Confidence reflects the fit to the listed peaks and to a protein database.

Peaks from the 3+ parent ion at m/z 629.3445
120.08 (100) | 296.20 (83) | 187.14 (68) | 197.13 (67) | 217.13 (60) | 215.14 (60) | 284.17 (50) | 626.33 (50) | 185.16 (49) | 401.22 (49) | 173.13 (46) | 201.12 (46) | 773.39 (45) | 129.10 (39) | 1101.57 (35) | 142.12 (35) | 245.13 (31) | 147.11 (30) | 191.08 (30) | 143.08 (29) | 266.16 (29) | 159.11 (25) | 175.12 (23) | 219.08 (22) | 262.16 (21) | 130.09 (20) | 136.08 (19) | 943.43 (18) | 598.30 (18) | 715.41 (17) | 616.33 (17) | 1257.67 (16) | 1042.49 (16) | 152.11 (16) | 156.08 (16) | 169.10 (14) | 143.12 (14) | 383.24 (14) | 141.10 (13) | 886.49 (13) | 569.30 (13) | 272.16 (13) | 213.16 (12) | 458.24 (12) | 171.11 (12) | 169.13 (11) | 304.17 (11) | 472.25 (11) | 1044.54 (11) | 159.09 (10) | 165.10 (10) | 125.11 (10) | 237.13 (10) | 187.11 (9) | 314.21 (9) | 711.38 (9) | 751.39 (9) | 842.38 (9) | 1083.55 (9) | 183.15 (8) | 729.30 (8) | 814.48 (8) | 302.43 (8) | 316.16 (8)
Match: LTVAPFK(fo)GGTLFGGEVHK (confidence 0.90)
Elemental formula: C88H136N22O24 | Precursor error: +1.0 ppm | Intensity explained: 70% | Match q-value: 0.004 | Source protein: Lamina-associated polypeptide 2, isoforms alpha/zeta (Tmpo, Q61033) | Position in protein: 667-684 | Organism: Mus musculus
Explained peaks: Imm-F = 120.08, y(1)-H2O = 129.10, y(1)-NH3 = 130.09, internal-AP-CO = 141.10, internal-VA-CO = 143.12, y(1) = 147.11, internal-AP = 169.10, internal-VA = 171.11, internal-TV-CO = 173.13, a(2) = 187.14, b(2)-H2O = 197.13, internal-TV = 201.12, b(2) = 215.14, internal-PF-CO = 217.13, internal-VH = 237.13, internal-PF = 245.13, y(2)-H2O = 266.16, internal-TVA = 272.16, y(2) = 284.17, b(3)-H2O = 296.20, internal-FK(fo) = 304.17, b(3) = 314.21, internal-APF = 316.16, y(3) = 383.24, internal-PFK(fo) = 401.22, internal-PFK(fo)G = 458.24, internal-APFK(fo) = 472.25, y(5) = 569.30, y(6) = 626.33, y(14)++ = 751.39, y(7) = 773.39, y(8) = 886.49, y(10) = 1044.54, y(11)-H2O = 1083.55, y(11) = 1101.57, y(12) = 1257.67

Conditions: Sample origin: Mus musculus. The sample: strain: E14 embryonic stem cells; material: cells; treatment: bait: 3HA-Ssrp1; extract: anti-HA immunoprecipitation. The peptides come from proteins digested with trypsin. Instrument: Q Exactive (fragmentation by HCD).